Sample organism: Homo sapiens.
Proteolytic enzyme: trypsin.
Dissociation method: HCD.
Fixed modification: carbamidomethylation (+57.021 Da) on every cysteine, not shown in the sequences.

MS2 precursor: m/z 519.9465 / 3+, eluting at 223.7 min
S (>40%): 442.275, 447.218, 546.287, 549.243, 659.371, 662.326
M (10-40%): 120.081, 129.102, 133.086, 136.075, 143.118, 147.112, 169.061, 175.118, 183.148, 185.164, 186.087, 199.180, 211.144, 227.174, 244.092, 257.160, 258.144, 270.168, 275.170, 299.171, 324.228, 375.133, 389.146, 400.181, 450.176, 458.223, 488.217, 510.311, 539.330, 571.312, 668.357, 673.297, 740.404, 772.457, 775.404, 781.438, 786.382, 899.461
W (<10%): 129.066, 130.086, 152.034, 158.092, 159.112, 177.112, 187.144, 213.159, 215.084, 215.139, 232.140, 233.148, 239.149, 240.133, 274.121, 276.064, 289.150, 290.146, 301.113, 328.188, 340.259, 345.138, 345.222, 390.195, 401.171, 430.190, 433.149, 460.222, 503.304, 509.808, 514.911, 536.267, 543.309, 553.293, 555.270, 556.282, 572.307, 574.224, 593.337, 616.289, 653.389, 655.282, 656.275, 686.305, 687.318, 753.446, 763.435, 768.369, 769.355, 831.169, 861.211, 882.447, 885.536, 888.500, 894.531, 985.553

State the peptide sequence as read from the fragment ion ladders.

The 3+ precursor ion, m/z 519.9465, has neutral mass 1556.818 Da.

y series (read from the C-terminus; start 19.018, water plus a proton):
y1 147.112: +128.094 = K
y2 275.170: +128.058 = Q
y3 390.195: +115.025 = D
y4 447.218: +57.023 = G
y5 546.287: +99.069 = V
y6 659.371: +113.084 = L/I
y7 772.457: +113.086 = L/I
y8 885.536: +113.079 = L/I
Subtract the last y ion from the whole peptide (MH+): 672.29 = a gap, left open

b series, N-terminal end first, starting from the mass of a proton (1.007):
b2 186.087: +185.080 = a gap consistent with A + N, or G + Q
b3 299.171: +113.084 = L/I
b5 574.224: +275.053 = a gap consistent with C(+57.02) + D
b6 673.297: +99.073 = V
b7 786.382: +113.085 = L/I
b8 899.461: +113.079 = L/I

These steps get as far as [185.080 Da]L[275.053 Da]VLLLVGDQK, leaving the gaps open. I and L are not distinguished.

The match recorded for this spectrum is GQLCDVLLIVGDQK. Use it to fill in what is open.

185.080 Da is GQ, whose residues add up to 185.080.
275.053 Da is C(+57.02)D, whose residues add up to 275.058.
Whole peptide: calculated 1556.823 Da, measured 1556.818.

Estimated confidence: 99%
Ion assignments: y1-H2O 129.102 | y1-NH3 130.086 | y1 147.112 | a2 158.092 | b2-NH3 169.061 | b2 186.087 | y2-H2O 257.160 | y2-NH3 258.144 | y2 275.170 | b3 299.171 | int. GDQ 301.113 | int. DVL 328.188 | int. LLI 340.259 | int. CDV 375.133 | int. LCD 389.146 | y3 390.195 | int. VGDQ 400.181 | y4-NH3 430.190 | y4 447.218 | int. LCDV 488.217 | y5 546.287 | b5 574.224 | b6-H2O 655.282 | b6-NH3 656.275 | y6 659.371 | b6 673.297 | b7-H2O 768.369 | b7-NH3 769.355 | y7 772.457 | b7 786.382 | y8 885.536 | b8 899.461